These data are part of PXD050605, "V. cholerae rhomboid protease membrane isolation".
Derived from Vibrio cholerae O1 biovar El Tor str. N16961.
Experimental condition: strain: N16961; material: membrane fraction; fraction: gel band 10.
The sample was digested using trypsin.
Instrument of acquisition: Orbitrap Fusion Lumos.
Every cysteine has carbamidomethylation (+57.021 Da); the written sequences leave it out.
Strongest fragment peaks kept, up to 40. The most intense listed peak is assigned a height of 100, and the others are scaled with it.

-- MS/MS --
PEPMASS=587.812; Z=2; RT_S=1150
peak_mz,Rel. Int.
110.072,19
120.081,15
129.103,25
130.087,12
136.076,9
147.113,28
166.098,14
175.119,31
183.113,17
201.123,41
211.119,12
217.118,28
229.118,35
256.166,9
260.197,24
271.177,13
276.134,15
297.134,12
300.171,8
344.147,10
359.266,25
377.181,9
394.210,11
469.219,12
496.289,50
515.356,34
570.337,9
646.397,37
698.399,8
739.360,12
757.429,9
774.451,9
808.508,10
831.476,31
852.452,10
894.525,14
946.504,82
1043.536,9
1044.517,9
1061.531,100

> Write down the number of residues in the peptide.
Its length is 11 residues.

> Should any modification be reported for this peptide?
The answer is no.

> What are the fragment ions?
129.103 → y1-H2O
130.087 → y1-NH3
147.113 → y1
201.123 → a2
229.118 → b2
256.166 → int. GVV
260.197 → y2
344.147 → b3
359.266 → y3
515.356 → y5
646.397 → y6
757.429 → y7-NH3
774.451 → y7
831.476 → y8
946.504 → y9
1061.531 → y10

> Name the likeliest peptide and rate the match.
- IDDGQMGVVLK 99%

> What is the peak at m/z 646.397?
The ion observed at m/z 646.397 is y6. It represents the last 6 residues (MGVVLK), charge 1+.